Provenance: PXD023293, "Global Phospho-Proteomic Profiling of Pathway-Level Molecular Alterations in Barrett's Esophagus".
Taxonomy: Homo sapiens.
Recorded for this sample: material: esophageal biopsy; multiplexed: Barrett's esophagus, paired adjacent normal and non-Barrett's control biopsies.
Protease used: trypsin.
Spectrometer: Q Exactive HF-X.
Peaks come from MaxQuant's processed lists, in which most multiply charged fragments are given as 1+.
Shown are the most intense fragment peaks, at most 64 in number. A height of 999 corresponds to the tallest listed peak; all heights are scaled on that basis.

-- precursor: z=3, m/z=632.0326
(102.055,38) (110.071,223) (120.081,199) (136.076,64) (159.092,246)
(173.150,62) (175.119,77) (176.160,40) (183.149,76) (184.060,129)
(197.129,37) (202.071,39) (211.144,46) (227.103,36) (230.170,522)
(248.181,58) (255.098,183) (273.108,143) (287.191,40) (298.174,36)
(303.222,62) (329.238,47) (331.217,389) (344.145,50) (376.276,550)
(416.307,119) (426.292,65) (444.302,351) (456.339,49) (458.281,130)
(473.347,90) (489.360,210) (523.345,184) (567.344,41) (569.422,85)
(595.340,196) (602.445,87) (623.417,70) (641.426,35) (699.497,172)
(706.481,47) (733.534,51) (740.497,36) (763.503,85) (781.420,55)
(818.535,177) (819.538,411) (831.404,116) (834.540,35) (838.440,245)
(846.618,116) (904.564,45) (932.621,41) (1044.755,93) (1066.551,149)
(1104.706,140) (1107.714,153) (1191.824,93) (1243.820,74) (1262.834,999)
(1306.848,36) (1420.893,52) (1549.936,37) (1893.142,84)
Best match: (+229.16)-VEHWGLDEPLLK(+229.16) (prob. 99%)
Mods: a TMT 6/10/11-plex tag on the N-terminus and a TMT 6/10/11-plex tag on K12
Molecular formula: C83[13C]8H142N18[15N]2O23
Monoisotopic mass: 1893.0766 Da
Error: -0.3 ppm
Matched intensity: 34%
Bond coverage: 10 of 11
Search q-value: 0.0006
Measured neutral mass: 1893.076 Da
Assignments:
| m/z | ion |
|---|---|
| 376.276 | y1 |
| 230.170 | tag ion |
| 159.092 | imm. W |
| 838.440 | b5 |
| 110.071 | imm. H |
| 489.360 | y2 |
| 595.340 | b3 |
| 699.497 | y4 |
| 1066.551 | b7 |
| 458.281 | b2 |
| 602.445 | y3 |
| 781.420 | b4 |
| 329.238 | b1 |
| 567.344 | a3 |
| 102.055 | imm. E |
| 298.174 | b3²⁺ |